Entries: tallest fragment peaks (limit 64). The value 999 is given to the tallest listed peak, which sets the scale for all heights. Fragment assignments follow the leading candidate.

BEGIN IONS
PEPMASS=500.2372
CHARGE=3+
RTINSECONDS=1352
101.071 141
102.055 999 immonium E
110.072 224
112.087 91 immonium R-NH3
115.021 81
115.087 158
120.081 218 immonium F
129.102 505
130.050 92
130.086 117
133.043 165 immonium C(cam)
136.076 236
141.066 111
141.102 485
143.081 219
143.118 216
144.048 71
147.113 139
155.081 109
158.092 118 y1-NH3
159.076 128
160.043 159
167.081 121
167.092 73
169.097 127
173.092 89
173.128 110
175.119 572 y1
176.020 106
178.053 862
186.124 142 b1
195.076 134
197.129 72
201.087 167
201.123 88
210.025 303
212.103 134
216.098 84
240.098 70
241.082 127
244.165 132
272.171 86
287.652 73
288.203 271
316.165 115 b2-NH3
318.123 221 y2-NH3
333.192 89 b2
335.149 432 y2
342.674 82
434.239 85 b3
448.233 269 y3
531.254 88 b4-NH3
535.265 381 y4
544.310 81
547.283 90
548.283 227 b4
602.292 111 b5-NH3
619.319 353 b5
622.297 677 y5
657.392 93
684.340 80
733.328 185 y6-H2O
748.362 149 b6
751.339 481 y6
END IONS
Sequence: [+57.0215]-KFTNAEESSIC[+57.0215]R
ID confidence: 85%
Could also be: other (confidence 15%)
Modifications: carbamidomethylation on the N-terminus and carbamidomethylation on C11 | Matched intensity: 47% | Bonds covered: 11 of 11 | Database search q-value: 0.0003 | Stretches of unproven order: none

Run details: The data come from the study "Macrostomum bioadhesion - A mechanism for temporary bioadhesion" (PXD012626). Species sampled: Macrostomum lignano. Sample details: strain: DV1; material: adhesive footprints. Digestion protease: trypsin. Instrument used: Q Exactive. Fragmentation used: HCD.